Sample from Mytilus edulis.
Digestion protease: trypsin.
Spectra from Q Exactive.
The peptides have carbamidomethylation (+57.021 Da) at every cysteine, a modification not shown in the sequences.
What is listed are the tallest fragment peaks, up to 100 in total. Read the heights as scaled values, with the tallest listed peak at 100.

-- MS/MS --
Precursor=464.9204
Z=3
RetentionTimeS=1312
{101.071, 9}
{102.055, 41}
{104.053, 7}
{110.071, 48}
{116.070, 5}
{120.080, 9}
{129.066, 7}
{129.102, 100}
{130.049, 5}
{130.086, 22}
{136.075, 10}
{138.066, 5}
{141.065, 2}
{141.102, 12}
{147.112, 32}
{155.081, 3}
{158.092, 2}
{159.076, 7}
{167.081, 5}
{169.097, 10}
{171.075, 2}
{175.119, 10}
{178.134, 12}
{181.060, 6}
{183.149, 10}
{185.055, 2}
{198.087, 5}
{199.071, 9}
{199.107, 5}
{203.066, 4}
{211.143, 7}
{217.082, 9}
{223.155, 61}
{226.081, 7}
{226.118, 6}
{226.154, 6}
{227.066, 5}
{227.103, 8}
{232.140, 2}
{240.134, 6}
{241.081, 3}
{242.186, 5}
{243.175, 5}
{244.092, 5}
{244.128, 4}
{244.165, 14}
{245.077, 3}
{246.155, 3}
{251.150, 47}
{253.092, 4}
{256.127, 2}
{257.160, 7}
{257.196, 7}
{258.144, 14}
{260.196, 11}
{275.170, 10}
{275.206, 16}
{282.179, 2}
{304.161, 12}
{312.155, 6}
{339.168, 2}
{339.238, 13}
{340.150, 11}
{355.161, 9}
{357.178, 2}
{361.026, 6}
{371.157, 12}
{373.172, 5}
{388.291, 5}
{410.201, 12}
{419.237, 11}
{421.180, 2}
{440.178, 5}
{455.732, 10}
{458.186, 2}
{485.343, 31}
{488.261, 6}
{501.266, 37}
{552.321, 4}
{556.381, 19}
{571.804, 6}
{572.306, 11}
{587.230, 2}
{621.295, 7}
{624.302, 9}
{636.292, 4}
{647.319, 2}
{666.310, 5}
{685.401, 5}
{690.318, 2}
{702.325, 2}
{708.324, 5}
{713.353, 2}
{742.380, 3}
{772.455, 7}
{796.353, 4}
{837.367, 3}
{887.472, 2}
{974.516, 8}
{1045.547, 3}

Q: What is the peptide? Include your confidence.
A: HIPASDSEAPLKK
Probability: 0.99

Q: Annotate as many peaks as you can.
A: 102.055 = imm(E), 110.071 = imm(H), 129.102 = y1-H2O, 130.086 = y1-NH3, 147.112 = y1, 223.155 = a2, 243.175 = y4++, 251.150 = b2, 256.127 = int. PAS, 257.196 = y2-H2O, 275.206 = y2, 282.179 = int. IPA, 339.238 = int. PLK, 371.157 = int. PASD, 388.291 = y3, 419.237 = b4, 458.186 = int. PASDS, 485.343 = y4, 488.261 = b5-H2O, 556.381 = y5, 571.804 = y11++, 587.230 = int. PASDSE, 621.295 = b6, 690.318 = b7-H2O, 708.324 = b7, 772.455 = y7, 837.367 = b8, 887.472 = y8, 974.516 = y9, 1045.547 = y10

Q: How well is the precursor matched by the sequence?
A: Since the calculated m/z is 464.9209, the error works out to -1.1 ppm.

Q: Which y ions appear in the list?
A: y1, y2, y3, y4, y5, y7, y8, y9, y10 and y11.

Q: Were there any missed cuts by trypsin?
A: 1 left uncut: after K12.